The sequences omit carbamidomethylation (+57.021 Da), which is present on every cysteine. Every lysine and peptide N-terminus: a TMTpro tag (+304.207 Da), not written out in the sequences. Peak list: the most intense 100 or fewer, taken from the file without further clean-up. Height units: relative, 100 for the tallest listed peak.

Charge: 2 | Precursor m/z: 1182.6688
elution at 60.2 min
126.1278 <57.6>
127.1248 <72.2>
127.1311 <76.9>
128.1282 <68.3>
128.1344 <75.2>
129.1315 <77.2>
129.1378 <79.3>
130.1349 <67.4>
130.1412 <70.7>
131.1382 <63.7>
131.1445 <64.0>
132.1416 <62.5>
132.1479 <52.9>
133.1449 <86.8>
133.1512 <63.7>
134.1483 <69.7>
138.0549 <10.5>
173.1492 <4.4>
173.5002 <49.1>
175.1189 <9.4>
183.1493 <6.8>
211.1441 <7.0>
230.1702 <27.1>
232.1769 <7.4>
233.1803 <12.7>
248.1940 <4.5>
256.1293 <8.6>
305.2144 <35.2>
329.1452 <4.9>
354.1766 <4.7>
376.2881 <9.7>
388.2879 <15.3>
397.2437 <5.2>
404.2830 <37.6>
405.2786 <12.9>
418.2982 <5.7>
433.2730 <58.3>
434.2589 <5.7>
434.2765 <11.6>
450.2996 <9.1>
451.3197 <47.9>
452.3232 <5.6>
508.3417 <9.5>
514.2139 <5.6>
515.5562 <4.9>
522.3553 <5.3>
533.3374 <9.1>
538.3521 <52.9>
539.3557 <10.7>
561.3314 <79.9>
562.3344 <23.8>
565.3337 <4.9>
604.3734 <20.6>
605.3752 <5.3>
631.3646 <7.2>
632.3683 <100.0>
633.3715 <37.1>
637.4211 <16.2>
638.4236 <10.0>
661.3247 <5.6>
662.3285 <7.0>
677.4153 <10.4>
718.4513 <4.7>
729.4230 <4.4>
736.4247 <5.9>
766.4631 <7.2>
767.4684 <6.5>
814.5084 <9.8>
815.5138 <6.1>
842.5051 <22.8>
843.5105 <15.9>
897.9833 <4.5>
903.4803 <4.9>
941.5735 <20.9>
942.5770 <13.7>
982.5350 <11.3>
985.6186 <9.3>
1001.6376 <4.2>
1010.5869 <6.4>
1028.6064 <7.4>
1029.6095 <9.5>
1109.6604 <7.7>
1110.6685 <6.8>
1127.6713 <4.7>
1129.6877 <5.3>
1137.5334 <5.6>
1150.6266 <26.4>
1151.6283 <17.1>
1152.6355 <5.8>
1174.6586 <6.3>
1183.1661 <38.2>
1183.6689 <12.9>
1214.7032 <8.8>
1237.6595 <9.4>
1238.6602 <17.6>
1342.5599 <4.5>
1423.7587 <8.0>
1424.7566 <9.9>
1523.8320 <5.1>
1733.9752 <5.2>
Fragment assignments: 451.3197 y1 +K; 538.3521 y2 +S; 637.4211 y3 +V; 766.4631 y4 +E; 982.5350 y6 +SE; 1150.6266 y8 +PA; 1237.6595 y9 +S; 1423.7587 y11 +SV; 433.2730 b1 +Q; 561.3314 b2 +Q; 632.3683 b3 +A; 729.4230 b4 +P; 842.5051 b5 +L; 941.5735 b6 +V; 1028.6064 b7 +S; 1127.6713 b8 +V; 1214.7032 b9 +S; 1010.5869 b7-H2O; 1109.6604 b8-H2O; 405.2786 a1; 533.3374 a2; 604.3734 a3; 814.5084 a5; 183.1493 int PL-CO; 211.1441 int PL; 256.1293 int SPA; 397.2437 int PLVS; 514.2139 int PASEE; 305.2144 tag ion; 126.1278 reporter; 127.1248 reporter; 127.1311 reporter; 128.1282 reporter; 128.1344 reporter; 129.1315 reporter; 129.1378 reporter; 130.1349 reporter; 130.1412 reporter; 131.1382 reporter; 131.1445 reporter; 132.1416 reporter; 132.1479 reporter; 133.1449 reporter; 133.1512 reporter; 134.1483 reporter; 434.2765 b1 isotope; 452.3232 y1 isotope; 539.3557 y2 isotope; 562.3344 b2 isotope; 605.3752 a3 isotope; 633.3715 b3 isotope; 638.4236 y3 isotope; 767.4684 y4 isotope; 815.5138 a5 isotope; 843.5105 b5 isotope; 942.5770 b6 isotope; 1029.6095 b7 isotope; 1110.6685 b8-H2O isotope; 1151.6283 y8 isotope; 1152.6355 y8 2nd isotope; 1424.7566 y11 isotope
Best match: QQAPLVSVSPASEEVSK (0.99)
Precursor error: +1.6 ppm
Matched intensity: 83%
Cleavages seen: 14 of 16
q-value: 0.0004
Observed mass: 2363.323 Da

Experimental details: Sample from Rattus norvegicus. The sample: material: whole brain. The digesting enzyme was trypsin. Acquisition: HCD on Orbitrap Fusion.